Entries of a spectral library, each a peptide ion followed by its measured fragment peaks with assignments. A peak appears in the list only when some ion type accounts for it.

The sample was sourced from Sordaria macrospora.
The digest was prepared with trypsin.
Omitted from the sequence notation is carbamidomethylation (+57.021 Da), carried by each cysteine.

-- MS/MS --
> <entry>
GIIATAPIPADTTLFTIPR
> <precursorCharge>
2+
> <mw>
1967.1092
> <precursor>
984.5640
# peak_mz	Abund	assignment
143.118	2	a2
169.097	2	internal AP
171.113	3	b2
173.092	2	internal AT
175.119	1	y1
183.149	5	internal PI-CO
185.129	1	internal IA
211.145	3	internal PI
272.172	8	y2
282.182	2	internal API
284.196	11	b3
327.239	3	a4
355.234	8	b4
385.258	2	y3
428.288	2	a5
438.270	13	b5-H2O
456.279	4	b5
486.304	3	y4
499.326	4	a6
509.308	17	b6-H2O
527.317	5	b6
606.363	2	b7-H2O
624.373	2	b7
633.372	3	y5
719.443	1	b8-H2O
948.554	14	y8
1063.564	2	y9
1134.608	2	y10
1231.664	55	y11
1344.763	2	y12
1424.797	2	y13-NH3
1441.804	91	y13
1442.807	100	y13 13C
1512.864	5	y14
1613.890	6	y15
1614.893	8	y15 13C
Reliability: high

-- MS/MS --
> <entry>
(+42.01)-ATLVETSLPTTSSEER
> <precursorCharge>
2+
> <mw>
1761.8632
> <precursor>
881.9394
# peak_mz	Abund	assignment
175.119	21	y1
215.102	11	b2
310.176	24	b3-H2O
328.186	56	b3
427.255	46	b4
556.293	16	b5
873.436	7	prec-NH3^2+
906.419	100	y8
1019.498	25	y9
1106.525	17	y10
1207.559	14	y11
1319.610	5	y12-NH3
1336.615	24	y12
Reliability: high

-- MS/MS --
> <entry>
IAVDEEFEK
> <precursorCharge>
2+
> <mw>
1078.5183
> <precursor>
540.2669
# peak_mz	Abund	assignment
84.081	3	imm(K-NH3)
86.097	100	imm(L/I)
88.040	4	imm(D)
120.081	4	imm(F)
129.102	5	y1-H2O
130.086	3	y1-NH3
143.118	5	internal AV-CO
147.112	6	y1
157.133	49	a2
171.113	1	internal AV
185.128	47	b2
187.107	1	internal VD-CO
215.103	3	internal VD
245.077	3	internal DE
258.143	4	y2-H2O
276.156	5	y2
277.119	3	internal EF
286.141	1	internal AVD
344.144	2	internal VDE
374.119	7	internal DEE
406.159	2	internal EEF
423.223	13	y3
473.190	3	internal VDEE
521.185	3	internal DEEF
534.260	2	y4-H2O
552.263	5	y4
663.299	3	y5-H2O
681.306	15	y5
796.333	30	y6
895.403	45	y7
966.441	25	y8
Reliability: high

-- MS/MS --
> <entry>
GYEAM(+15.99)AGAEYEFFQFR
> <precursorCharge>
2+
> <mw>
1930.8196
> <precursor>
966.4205
# peak_mz	Abund	assignment
136.073	10	imm(Y)
175.119	7	y1
191.085	2	internal AM(+15.99)-CO
193.098	26	a2
201.087	3	internal EA
219.080	9	internal AM(+15.99)
221.092	18	b2
276.101	4	internal M(+15.99)AG
290.116	2	internal AM(+15.99)A
293.115	1	internal YE
322.187	8	y2
330.112	9	internal EAM(+15.99)-H2O
347.137	2	internal AM(+15.99)AG
348.121	4	internal EAM(+15.99)
350.135	11	b3
364.150	1	internal YEA
421.172	8	b4
450.245	9	y3
504.209	5	b5-CH4SO
540.214	2	a5
568.206	4	b5
575.247	9	b6-CH4SO
597.316	13	y4
632.268	3	b7-CH4SO
639.241	2	b6
744.382	23	y5
873.425	21	y6
1036.490	42	y7
1165.533	44	y8
1236.565	27	y9
1293.590	100	y10
1346.621	2	y11-H2O
1364.629	85	y11
1447.665	16	y12-CH4SO
1511.659	13	y12
1518.697	10	y13-CH4SO
1582.705	4	y13
Reliability: high